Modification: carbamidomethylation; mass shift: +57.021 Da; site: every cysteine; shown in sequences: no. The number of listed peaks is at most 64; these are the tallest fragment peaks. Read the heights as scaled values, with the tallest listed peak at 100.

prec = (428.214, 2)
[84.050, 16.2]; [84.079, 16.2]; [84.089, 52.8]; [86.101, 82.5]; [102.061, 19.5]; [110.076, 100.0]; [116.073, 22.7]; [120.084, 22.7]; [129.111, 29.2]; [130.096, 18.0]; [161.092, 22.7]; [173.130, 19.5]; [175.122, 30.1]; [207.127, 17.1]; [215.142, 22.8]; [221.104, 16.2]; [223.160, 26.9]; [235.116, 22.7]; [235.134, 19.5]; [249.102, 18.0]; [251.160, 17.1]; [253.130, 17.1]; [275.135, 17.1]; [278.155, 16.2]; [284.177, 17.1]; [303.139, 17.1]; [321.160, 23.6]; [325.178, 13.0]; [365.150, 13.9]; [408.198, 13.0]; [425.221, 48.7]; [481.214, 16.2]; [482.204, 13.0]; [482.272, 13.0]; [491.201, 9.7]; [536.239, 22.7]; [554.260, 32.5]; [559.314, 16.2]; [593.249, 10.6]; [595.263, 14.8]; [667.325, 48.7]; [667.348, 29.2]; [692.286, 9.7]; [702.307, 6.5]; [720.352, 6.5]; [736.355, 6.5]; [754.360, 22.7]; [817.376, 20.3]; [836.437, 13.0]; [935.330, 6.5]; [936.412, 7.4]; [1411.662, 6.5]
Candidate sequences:
  TSLESYR - high, 95%
Mods: none; Theoretical neutral mass: 854.4134 Da; Intensity explained: 18%; Backbone bonds with an ion: 4 of 6; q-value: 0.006; From protein: 2-dehydro-3-deoxyphosphooctonate aldolase (kdsA, P56060); Taxon: Helicobacter pylori; Precursor neutral mass: 854.413 Da; Order taken from the database: S5-R7
Labelled peaks: 161.092 (a2), 321.160 (y2-NH3), 425.221 (y3), 536.239 (y4-H2O), 554.260 (y4), 667.348 (y5), 736.355 (y6-H2O), 754.360 (y6)

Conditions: Experimental condition: organism: Helicobacter pylori. Digestion of the proteins employed trypsin.